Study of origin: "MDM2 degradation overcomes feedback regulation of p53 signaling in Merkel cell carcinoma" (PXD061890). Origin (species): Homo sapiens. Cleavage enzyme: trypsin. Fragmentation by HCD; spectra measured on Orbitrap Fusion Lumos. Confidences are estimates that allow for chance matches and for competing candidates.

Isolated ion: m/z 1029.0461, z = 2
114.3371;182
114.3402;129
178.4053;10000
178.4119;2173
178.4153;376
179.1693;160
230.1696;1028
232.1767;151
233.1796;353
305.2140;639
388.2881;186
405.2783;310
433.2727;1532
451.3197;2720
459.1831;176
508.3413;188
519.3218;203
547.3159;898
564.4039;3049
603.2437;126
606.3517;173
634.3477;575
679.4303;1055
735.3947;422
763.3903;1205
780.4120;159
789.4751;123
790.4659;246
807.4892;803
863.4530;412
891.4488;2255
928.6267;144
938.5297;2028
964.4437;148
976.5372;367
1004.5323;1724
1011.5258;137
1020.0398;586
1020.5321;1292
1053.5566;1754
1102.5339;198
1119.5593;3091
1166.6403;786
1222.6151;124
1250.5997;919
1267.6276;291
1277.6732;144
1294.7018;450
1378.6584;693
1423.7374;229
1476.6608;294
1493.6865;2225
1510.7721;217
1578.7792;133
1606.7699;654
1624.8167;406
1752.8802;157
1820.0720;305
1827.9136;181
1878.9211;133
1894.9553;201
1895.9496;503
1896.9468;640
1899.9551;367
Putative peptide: [TMTpro]-QNSEQIDMQDIK[TMTpro], 99%
Modified residues: a TMTpro tag on the N-terminus and a TMTpro tag on K12
Calculated mass: 2056.0756 Da
Precursor mass error: +1.0 ppm
Protein: AT-rich interactive domain-containing protein 2 (ARID2, Q68CP9)
Position in protein: 1339-1350
Taxon: Homo sapiens
Observed mass: 2056.078 Da
Residues the ladder does not order: none
Annotated peaks:
114.3371;182 none
114.3402;129 none
178.4053;10000 none
178.4119;2173 none
178.4153;376 none
179.1693;160 none
230.1696;1028 none
232.1767;151 none
233.1796;353 none
305.2140;639 intact tag
388.2881;186 none
405.2783;310 a1
433.2727;1532 b1
451.3197;2720 y1
459.1831;176 int. NSEQ
508.3413;188 none
519.3218;203 a2
547.3159;898 b2
564.4039;3049 y2
603.2437;126 none
606.3517;173 a3
634.3477;575 b3
679.4303;1055 y3
735.3947;422 a4
763.3903;1205 b4
780.4120;159 none
789.4751;123 y4-H2O
790.4659;246 y4-NH3
807.4892;803 y4
863.4530;412 a5
891.4488;2255 b5
928.6267;144 none
938.5297;2028 y5
964.4437;148 none
976.5372;367 a6
1004.5323;1724 b6
1011.5258;137 none
1020.0398;586 parent-H2O^2+
1020.5321;1292 parent-NH3^2+
1053.5566;1754 y6
1102.5339;198 b7-NH3
1119.5593;3091 b7
1166.6403;786 y7
1222.6151;124 none
1250.5997;919 b8
1267.6276;291 none
1277.6732;144 y8-NH3
1294.7018;450 y8
1378.6584;693 b9
1423.7374;229 y9
1476.6608;294 b10-NH3
1493.6865;2225 b10
1510.7721;217 y10
1578.7792;133 a11
1606.7699;654 b11
1624.8167;406 y11
1752.8802;157 none
1820.0720;305 none
1827.9136;181 none
1878.9211;133 none
1894.9553;201 none
1895.9496;503 none
1896.9468;640 none
1899.9551;367 none